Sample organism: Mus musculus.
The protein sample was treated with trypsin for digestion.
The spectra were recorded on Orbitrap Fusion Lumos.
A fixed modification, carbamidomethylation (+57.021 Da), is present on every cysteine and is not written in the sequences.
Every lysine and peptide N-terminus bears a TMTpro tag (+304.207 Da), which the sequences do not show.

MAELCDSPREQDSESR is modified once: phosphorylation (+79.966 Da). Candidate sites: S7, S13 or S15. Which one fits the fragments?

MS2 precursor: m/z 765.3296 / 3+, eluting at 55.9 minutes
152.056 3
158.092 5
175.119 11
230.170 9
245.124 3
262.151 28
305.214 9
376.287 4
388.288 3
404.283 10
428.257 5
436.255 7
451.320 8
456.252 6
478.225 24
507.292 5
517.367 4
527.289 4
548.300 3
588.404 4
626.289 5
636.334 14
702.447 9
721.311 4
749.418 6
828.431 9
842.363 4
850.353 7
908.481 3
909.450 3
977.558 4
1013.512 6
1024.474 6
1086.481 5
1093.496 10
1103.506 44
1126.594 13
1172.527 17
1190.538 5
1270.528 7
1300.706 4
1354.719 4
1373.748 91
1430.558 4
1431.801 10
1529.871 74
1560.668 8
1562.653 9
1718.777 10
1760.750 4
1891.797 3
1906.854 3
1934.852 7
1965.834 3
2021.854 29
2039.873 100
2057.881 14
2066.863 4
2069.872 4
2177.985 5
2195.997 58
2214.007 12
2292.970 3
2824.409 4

The site is S7, and the peptide is written MAELCDS[+79.9663]PREQDSESR. On the basis of y4 at 478.225, y7 at 850.353 and y9 at 1103.506, the site that fits is S7, not S13. Placement on S7 fits y2 at 262.151, y4 at 478.225 and y9 at 1103.506; placement on S15 does not.

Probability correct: 0.99
Peak labels:
y1: 175.119
y2: 262.151
y4: 478.225
y6: 721.311
y7: 850.353
y9: 1103.506
b1: 436.255
b2: 507.292
b3: 636.334
b4: 749.418
b5: 909.450
b6: 1024.474
y1-17: 158.092
y2-17: 245.124
y9-17: 1086.481
y10-98: 1172.527
y13-98: 1560.668
y15-98: 1760.750
b7-98: 1093.496
b11-18(2+): 842.363
b12-98: 1718.777
b14-98: 1934.852
PREQD internal: 626.289
cleaved tag: 305.214